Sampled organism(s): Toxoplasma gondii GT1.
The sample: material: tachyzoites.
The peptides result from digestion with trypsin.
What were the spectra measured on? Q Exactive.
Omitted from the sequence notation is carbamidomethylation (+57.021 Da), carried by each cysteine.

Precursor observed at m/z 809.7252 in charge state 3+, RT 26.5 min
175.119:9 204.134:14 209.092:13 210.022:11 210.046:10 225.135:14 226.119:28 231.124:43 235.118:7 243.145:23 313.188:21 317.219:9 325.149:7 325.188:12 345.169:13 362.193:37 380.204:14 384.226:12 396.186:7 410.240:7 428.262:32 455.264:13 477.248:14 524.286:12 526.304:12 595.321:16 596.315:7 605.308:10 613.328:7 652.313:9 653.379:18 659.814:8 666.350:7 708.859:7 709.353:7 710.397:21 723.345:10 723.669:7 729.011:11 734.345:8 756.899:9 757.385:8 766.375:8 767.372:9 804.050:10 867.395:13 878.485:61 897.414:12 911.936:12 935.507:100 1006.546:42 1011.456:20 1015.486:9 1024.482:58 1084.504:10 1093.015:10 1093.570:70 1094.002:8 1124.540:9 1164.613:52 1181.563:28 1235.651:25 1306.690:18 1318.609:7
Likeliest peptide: NKHPQVFEEHGLNYEQCLGK 0.99
Modifications: only the fixed ones
Monoisotopic mass: 2426.1437 Da
Precursor mass error: +4.1 ppm
Bond coverage: 11 of 19
Protein: Eukaryotic translation initiation factor 3 subunit M (TGGT1_217820, A0A125YQU9)
Organism: Toxoplasma gondii
Neutral mass: 2426.154 Da
Order not fixed by the main ion series: N1-K2, P4-E9, Q16-C17, G19-K20
Fragment annotation: 204.13: y2, 225.14: b2-H2O, 226.12: b2-NH3, 243.15: b2, 317.22: y3, 325.19: internal PQV, 362.19: b3-H2O, 380.20: b3, 652.31: b11++, 659.81: y11++, 708.86: b12++, 729.01: y18+++, 734.35: y6, 804.05: p-NH3+++, 897.41: y7, 911.94: b15++, 1011.46: y8, 1024.48: y17++, 1084.50: y18-NH3++, 1093.02: y18++, 1124.54: y9, 1181.56: y10